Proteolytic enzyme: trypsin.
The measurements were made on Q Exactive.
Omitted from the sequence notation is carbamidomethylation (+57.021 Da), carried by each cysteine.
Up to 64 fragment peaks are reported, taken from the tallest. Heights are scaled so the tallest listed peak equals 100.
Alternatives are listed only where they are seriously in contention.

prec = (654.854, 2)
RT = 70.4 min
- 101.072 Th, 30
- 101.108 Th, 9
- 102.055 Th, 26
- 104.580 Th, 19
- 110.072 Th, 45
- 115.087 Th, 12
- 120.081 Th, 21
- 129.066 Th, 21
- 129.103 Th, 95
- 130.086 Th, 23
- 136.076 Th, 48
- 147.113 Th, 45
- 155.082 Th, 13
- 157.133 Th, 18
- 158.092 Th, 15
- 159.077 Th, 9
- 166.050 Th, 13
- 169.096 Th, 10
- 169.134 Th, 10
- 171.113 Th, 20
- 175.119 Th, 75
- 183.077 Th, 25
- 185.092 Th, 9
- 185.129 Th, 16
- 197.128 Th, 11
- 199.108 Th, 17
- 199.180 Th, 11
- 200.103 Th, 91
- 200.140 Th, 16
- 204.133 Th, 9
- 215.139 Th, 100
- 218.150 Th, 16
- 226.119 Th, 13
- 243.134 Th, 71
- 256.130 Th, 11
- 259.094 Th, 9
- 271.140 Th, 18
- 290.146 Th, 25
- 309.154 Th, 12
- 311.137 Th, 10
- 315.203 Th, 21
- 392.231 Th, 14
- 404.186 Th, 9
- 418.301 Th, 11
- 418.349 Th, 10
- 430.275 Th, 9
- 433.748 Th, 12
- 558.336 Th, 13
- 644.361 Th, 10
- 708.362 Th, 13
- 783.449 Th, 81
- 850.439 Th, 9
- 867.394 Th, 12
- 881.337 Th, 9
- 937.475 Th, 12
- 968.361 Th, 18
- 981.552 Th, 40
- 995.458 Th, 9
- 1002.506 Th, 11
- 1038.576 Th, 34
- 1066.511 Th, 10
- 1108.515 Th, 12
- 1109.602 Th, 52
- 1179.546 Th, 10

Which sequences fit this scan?
AQAGPTPQQAIAR
Match confidence: 99%
Competing matches: none

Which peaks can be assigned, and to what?
101.072 immonium Q, 158.092 y1-NH3, 175.119 y1, 183.077 b2-NH3, 200.103 b2, 226.119 AGP internal, 256.130 GPT internal, 271.140 b3, 311.137 b4-NH3, 392.231 y7++, 430.275 y4, 433.748 y8-H2O++, 558.336 y5, 783.449 y7, 981.552 y9, 1038.576 y10, 1109.602 y11

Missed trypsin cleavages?
No missed sites.

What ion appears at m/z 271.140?
The peak at m/z 271.140 is b3: the first 3 residues (AQA), charge 1+.

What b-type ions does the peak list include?
b2 and b3.

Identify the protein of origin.
DNA ligase (ligA, Q7WCJ7), residues 2 to 14.